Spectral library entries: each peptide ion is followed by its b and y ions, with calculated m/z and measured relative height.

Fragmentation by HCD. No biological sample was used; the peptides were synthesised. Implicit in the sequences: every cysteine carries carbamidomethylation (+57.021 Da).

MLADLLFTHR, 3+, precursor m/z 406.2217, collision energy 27
156.593|1[y2(2+)] 175.119|14[y1] 207.116|3[y3(2+)] 245.132|14[b2] 280.651|7[y4(2+)] 312.178|13[y2]
316.169|2[b3] 337.193|8[y5(2+)] 393.735|15[y6(2+)] 413.226|52[y3] 431.196|9[b4] 451.248|11[y7(2+)]
486.767|30[y8(2+)] 543.309|14[y9(2+)] 544.280|7[b5] 560.294|100[y4] 657.364|1[b6] 673.378|40[y5]
786.462|11[y6] 901.489|13[y7] 972.526|4[y8]

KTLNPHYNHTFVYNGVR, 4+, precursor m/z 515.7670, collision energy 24
175.119|4[y1] 223.130|3[y4(2+)] 304.661|15[y5(2+)] 331.209|19[y3] 346.198|3[b6(2+)] 354.195|2[y6(2+)]
369.189|2[b9(3+)] 402.872|60[y10(3+)] 427.730|4[y7(2+)] 445.252|56[y4] 451.895|51[b11(3+)] 478.253|10[y8(2+)]
484.918|41[b12(3+)] 535.264|8[y13(3+)] 539.272|15[b13(3+)] 553.281|26[b9(2+)] 573.278|4[y14(3+)] 577.286|8[b14(3+)]
603.804|26[y10(2+)] 608.315|100[y5] 610.973|9[y15(3+)] 644.655|41[y16(3+)] 677.339|26[b11(2+)] 685.336|14[y11(2+)]
707.383|74[y6] 726.873|37[b12(2+)] 753.865|3[y12(2+)] 802.392|4[y13(2+)] 854.452|34[y7] 859.413|2[y14(2+)]
955.500|3[y8]

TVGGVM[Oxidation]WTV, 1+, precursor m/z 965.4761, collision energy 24
414.235|17[b5] 552.249|60[y4] 561.270|36[b6] 651.317|9[y5] 747.349|93[b7] 765.360|100[y7]
848.397|61[b8]